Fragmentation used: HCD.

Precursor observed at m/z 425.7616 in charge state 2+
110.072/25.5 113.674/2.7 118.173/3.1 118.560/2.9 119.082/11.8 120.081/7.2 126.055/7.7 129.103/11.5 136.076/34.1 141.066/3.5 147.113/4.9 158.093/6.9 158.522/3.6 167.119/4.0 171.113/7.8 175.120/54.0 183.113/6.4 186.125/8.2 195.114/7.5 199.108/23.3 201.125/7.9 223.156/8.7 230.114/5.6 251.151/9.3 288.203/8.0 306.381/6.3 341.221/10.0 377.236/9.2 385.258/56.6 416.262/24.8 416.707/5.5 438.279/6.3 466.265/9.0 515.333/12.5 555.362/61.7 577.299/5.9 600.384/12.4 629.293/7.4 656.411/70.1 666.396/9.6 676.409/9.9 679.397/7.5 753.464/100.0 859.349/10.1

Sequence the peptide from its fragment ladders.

The precursor appears at m/z 425.7616 with charge 2+; its neutral mass is 849.509 Da.

y fragments, read from the C-terminus, starting with one water and one proton (19.018):
y1 175.120: +156.102 = R
y2 288.203: +113.083 = L/I
y3 385.258: +97.055 = P
y5 555.362: +170.104 = possibly A + V, or G + L/I
y6 656.411: +101.049 = T
y7 753.464: +97.053 = P
What is left from the last y ion to MH+: 97.05 = P

The b ladder begins at 1.007 (a proton) and is read from the N-terminus:
b2 195.114: +194.107 = perhaps P + P
b? 466.265: +271.151 = an open gap
b? 676.409: +210.144 = possibly L/I + P
Remaining mass between the last b ion and MH+ - H2O: 156.10 = R

What the steps support is PPT(170.104 Da)PLR; they leave the rest open. Any L could be I.

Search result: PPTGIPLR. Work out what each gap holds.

The gap of 170.104 is GI, calculated 170.106.
Total: 849.507 Da calculated, 849.509 Da from the precursor.

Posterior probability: 99%
Explained peaks: 753.464 -> y7; 656.411 -> y6; 555.362 -> y5; 385.258 -> y3; 175.120 -> y1; 199.108 -> int PT; 676.409 -> b7; 377.236 -> y7 2+; 466.265 -> b5; 288.203 -> y2; 171.113 -> int GI; 195.114 -> b2; 158.093 -> y1-NH3; 167.119 -> a2